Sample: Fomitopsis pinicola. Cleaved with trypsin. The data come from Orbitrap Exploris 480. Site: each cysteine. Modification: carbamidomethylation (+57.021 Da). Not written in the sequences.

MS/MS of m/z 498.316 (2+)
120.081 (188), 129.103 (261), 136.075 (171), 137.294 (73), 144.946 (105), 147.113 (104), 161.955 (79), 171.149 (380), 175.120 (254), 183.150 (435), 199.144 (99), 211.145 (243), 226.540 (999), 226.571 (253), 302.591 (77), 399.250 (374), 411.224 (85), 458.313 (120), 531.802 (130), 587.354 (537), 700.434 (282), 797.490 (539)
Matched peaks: {"175.12": "y(1)", "458.31": "y(4)", "587.35": "y(5)", "700.43": "y(6)", "797.49": "y(7)", "399.25": "y(7)++", "199.14": "b(2)", "171.15": "a(2)", "183.15": "int. PL-CO", "211.15": "int. PL", "411.22": "int. PLEA"}
Call: VVPLEAIVR
Probability correct: 99%
Next best: none in contention
Modified residues: none
Calculated monoisotopic mass: 994.6175 Da